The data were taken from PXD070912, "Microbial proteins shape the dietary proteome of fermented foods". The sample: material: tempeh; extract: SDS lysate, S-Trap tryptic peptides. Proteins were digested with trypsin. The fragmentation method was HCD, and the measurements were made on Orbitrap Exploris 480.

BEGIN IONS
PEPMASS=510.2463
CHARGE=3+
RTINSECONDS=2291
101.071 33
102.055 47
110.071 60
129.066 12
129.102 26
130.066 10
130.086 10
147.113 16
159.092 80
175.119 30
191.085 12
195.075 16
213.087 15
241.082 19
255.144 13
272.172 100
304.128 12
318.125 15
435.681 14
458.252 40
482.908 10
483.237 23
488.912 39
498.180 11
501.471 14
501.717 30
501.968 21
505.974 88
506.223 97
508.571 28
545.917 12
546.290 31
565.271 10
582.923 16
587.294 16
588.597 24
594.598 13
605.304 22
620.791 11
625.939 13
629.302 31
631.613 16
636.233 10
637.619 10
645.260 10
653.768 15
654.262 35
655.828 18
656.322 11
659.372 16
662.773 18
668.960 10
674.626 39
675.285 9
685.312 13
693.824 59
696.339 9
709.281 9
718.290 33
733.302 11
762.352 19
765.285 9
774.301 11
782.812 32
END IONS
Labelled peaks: 147.113: y1 | 546.290: y5 | 659.372: y6 | 605.304: y10++ | 655.828: y11++ | 733.302: b6 | 435.681: b7++ | 129.102: y1-H2O | 130.086: y1-NH3 | 191.085: a2 | 488.912: parent-CH4SO+++ | 101.071: immonium Q | 102.055: immonium E | 110.071: immonium H
Putative peptide: M(+15.99)ATHFEHLAEQAK (0.90)
PTMs: oxidation on M1
Monoisotopic mass: 1527.7140 Da
Share of listed intensity explained: 23%
Backbone bonds with an ion: 6 of 12
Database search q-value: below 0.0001
Neutral mass: 1527.717 Da